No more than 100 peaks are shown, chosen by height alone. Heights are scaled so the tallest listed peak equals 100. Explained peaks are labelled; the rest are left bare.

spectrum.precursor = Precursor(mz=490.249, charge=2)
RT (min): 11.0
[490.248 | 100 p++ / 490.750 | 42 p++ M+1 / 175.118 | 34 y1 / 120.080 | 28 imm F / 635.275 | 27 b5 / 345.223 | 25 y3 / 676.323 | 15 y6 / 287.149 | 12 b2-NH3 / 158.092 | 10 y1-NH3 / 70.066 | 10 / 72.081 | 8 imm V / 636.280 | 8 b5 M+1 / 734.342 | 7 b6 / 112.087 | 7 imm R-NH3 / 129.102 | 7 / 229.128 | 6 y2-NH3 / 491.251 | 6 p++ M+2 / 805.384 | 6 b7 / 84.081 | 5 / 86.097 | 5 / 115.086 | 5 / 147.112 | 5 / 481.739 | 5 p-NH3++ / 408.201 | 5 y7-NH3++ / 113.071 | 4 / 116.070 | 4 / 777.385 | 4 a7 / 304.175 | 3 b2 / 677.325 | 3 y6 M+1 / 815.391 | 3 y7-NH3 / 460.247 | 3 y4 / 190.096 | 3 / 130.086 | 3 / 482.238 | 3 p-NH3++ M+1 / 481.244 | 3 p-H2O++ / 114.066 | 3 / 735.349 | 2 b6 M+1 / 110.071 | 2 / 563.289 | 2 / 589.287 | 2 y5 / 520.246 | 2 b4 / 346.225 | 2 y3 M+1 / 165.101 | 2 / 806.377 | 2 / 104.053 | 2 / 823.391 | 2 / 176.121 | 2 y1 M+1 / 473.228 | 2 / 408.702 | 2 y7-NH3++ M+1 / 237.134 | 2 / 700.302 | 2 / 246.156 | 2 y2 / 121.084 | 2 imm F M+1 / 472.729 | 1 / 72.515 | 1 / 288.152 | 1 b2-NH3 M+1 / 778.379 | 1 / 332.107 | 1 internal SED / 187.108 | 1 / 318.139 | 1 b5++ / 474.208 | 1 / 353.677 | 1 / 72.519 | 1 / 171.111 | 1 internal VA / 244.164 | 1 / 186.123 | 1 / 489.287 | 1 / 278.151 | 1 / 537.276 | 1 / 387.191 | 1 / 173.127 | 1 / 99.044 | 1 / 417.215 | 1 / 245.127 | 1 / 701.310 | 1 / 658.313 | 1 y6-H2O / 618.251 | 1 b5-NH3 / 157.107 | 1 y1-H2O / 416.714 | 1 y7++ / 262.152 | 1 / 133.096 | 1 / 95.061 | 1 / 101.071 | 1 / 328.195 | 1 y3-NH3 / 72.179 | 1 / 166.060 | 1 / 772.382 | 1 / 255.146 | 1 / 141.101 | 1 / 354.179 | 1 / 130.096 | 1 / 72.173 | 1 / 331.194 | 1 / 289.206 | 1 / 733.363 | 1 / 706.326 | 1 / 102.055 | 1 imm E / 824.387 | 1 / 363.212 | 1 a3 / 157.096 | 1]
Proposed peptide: FRSEDVAR (prob. 99%)
PTMs: none
Chemical formula: C41H66N14O14
Calculated mass: 978.4883 Da
Intensity explained: 79%
Cleavages seen: 7 of 7
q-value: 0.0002
Protein match: Response regulatory domain-containing protein (NITMOv2_3912, A0A0K2GH57)
Protein's organism: Nitrospira moscoviensis
Precursor neutral mass: 978.483 Da
Order taken from the database: none

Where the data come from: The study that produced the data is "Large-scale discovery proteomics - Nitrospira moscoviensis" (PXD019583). Sample source (organism): Nitrospira moscoviensis. Sample details: run type: fraction series; strain: M-1; genome: NZ_CP011801.1; material: cells; medium: NOB mineral salts medium with nitrite; setting: membrane bioreactor, steady state; extract: soluble protein fraction, high pH reversed-phase fractionated; fraction: high pH fraction 2. Proteins were subjected to digestion with trypsin. Analysis was carried out on Q Exactive.